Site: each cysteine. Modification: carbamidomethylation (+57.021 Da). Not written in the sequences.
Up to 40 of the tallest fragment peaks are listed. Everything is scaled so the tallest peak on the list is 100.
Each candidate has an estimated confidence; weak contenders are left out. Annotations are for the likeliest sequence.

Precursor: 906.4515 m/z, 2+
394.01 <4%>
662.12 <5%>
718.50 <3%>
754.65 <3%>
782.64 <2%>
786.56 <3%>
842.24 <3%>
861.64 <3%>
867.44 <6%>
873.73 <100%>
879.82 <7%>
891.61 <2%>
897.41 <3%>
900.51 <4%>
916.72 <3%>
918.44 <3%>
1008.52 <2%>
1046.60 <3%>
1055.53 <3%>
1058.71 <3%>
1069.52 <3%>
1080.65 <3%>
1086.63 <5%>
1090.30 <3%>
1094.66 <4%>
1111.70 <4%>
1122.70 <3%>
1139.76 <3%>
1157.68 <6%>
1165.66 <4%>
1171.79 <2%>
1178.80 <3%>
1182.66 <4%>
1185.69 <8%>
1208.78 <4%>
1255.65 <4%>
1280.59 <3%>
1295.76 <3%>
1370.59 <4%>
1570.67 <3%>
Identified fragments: 861.64 = y(7), 1008.52 = y(8) +F, 1255.65 = y(10) +SC, 1370.59 = y(11) +D, 1570.67 = y(13) +TV
Putative IDs:
* LKTVDSCFQDLKDSR, 0.90
Modifications: only the fixed ones
Elemental formula: C76H126N22O27S
Calculated monoisotopic mass: 1810.8883 Da
Organism: Pogona vitticeps
Residues whose order the peaks leave open: L1-K2, T3-V4, S6-C7, Q9-R15

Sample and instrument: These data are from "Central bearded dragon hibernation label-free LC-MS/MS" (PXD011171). The analysed material came from Pogona vitticeps. Proteolysis: trypsin. The data come from Orbitrap Fusion Lumos. Fragment m/z values are accurate only to about 0.5.